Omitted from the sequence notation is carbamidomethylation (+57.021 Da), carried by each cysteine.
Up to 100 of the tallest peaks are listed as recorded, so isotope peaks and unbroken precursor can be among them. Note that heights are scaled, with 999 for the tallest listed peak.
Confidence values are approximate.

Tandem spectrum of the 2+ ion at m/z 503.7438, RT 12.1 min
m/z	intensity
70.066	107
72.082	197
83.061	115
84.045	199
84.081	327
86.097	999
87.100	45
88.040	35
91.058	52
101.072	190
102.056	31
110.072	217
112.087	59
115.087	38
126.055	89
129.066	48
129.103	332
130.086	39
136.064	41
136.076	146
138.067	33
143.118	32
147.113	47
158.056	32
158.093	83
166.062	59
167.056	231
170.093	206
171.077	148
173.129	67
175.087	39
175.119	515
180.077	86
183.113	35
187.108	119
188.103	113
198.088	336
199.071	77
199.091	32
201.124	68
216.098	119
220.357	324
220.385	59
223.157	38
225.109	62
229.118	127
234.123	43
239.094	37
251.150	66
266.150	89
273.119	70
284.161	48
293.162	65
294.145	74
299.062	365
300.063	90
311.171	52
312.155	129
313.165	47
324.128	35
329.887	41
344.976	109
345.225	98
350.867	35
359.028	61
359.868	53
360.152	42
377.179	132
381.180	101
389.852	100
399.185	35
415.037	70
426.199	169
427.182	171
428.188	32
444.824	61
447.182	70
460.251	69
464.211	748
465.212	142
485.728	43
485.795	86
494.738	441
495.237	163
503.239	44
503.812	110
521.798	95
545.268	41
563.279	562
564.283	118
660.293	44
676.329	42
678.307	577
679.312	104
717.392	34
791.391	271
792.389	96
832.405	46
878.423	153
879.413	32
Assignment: QSLDVSSDR
Certainty: 99%
PTMs: none
Formula: C39H67N13O18
Monoisotopic mass: 1005.4727 Da
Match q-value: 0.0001
Measured neutral mass: 1005.473 Da
Ions assigned: {"72.082": "V immonium", "84.045": "Q-NH3 immonium", "86.097": "L/I immonium", "87.100": "L/I immonium isotope", "88.040": "D immonium", "101.072": "a1+", "112.087": "R-NH3 immonium", "158.093": "y1-NH3+", "173.129": "SL-CO internal", "175.119": "y1+", "183.113": "SL-H2O internal", "187.108": "VS internal", "188.103": "a2+", "198.088": "b2-H2O+", "199.071": "b2-NH3+", "199.091": "b2-H2O+ isotope", "201.124": "SL internal", "216.098": "b2+", "229.118": "LD internal", "273.119": "y2-NH3+", "311.171": "b3-H2O+", "312.155": "b3-NH3+", "360.152": "y3-NH3+", "377.179": "y3+", "426.199": "b4-H2O+", "427.182": "b4-NH3+", "428.188": "b4-NH3+ isotope", "447.182": "y4-NH3+", "464.211": "y4+", "465.212": "y4+ isotope", "494.738": "precursor-H2O++", "495.237": "precursor-H2O++ isotope", "545.268": "y5-H2O+", "563.279": "y5+", "564.283": "y5+ isotope", "660.293": "y6-H2O+", "678.307": "y6+", "679.312": "y6+ isotope", "791.391": "y7+", "792.389": "y7+ isotope", "878.423": "y8+"}

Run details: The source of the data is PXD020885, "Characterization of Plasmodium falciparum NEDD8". Sample origin: Saccharomyces cerevisiae. Experimental condition: strain: BY4741; material: anti-HA immunoprecipitate of cell lysate; genotype: wild type; treatment: anti-HA immunoprecipitation; medium: YPD; extract: in-gel tryptic digest. Proteolysis was carried out with trypsin. The measurements used Q Exactive HF as the mass spectrometer and HCD for fragmentation.